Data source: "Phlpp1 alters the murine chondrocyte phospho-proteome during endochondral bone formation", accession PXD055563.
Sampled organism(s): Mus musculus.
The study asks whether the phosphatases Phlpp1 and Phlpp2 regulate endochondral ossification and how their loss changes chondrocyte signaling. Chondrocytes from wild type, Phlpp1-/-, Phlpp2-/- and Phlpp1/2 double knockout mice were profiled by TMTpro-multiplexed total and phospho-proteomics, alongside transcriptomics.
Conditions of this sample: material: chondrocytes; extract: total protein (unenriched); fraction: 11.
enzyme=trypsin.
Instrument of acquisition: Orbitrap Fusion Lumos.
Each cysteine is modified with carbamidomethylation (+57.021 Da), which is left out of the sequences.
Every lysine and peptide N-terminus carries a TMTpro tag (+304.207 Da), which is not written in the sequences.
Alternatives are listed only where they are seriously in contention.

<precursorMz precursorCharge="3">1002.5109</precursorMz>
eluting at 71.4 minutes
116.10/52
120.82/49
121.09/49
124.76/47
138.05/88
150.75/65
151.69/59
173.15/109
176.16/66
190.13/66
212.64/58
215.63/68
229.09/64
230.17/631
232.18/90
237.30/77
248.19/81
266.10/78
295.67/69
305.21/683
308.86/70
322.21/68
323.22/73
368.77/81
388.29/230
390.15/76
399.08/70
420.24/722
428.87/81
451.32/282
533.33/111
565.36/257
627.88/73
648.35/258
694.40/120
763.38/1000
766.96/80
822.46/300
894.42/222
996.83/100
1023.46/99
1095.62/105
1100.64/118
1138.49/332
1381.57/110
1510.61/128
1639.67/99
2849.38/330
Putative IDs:
  DLDDMEDENEQLKQENK	99%
Calculated mass: 3004.5117 Da; Share of listed intensity explained: 59%; Bonds covered: 14 of 16; Protein match: PRKC apoptosis WT1 regulator protein (Pawr, Q925B0); Protein's organism: Mus musculus; Measured neutral mass: 3004.511 Da; Residues the ladder does not order: E8-N9, Q11-L12
Peak annotations:
  763.38 b4+
  420.24 b1+
  305.21 cleaved tag
  1138.49 b7+
  822.46 y4+
  451.32 y1+
  648.35 b3+
  565.36 y2+
  894.42 b5+
  1510.61 b10+
  694.40 y3+
  533.33 b2+
  1381.57 b9+
  996.83 precursor-NH3+++
  1023.46 b6+
  627.88 y5++